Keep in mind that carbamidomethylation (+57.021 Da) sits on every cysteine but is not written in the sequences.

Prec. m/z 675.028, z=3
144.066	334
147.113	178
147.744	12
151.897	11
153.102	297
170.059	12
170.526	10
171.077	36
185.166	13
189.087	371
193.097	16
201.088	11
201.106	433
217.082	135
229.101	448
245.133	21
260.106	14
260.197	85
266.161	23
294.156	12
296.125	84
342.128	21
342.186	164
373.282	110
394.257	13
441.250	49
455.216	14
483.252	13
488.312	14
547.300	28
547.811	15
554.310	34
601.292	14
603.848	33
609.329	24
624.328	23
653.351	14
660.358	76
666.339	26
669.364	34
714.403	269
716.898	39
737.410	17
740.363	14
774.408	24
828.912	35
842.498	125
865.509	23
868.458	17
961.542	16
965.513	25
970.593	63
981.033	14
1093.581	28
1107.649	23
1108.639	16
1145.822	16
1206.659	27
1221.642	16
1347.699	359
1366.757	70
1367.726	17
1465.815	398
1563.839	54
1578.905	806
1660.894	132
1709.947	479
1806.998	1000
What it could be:
1. DTPMIVCVHKKPEDILK [firm, 99%]
PTMs: only the fixed ones
Molecular formula: C89H151N23O26S2
Calculated monoisotopic mass: 2022.0642 Da
Share of listed intensity explained: 73%
Backbone bonds with an ion: 13 of 16
Labelled peaks: {"147.113": "y1+", "189.087": "a2+", "201.106": "internal-PM-CO", "217.082": "b2+", "229.101": "internal-PM", "245.133": "internal-MI", "260.106": "internal-VC", "260.197": "y2+", "266.161": "internal-HK", "296.125": "b3-H2O+", "342.128": "internal-PED", "342.186": "internal-PMI", "373.282": "y3+", "394.257": "internal-HKK", "441.250": "internal-PMIV", "455.216": "internal-PEDI", "488.312": "y4+", "714.403": "y6+", "842.498": "y7+", "970.593": "y8+", "1107.649": "y9+", "1366.757": "y11+", "1465.815": "y12+", "1578.905": "y13+", "1709.947": "y14+", "1806.998": "y15+"}

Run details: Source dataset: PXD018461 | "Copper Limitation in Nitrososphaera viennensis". The sample under study is from Nitrososphaera viennensis EN76. Sample details: strain: EN76; material: cells; treatment: copper limitation (TETA chelator); time: 13 days; extract: TRIzol protein extract. Proteolytic enzyme: trypsin. Acquisition was done on Q Exactive Plus. These are deconvoluted peaks, so an ion of higher charge, the precursor included, can appear at its 1+ m/z.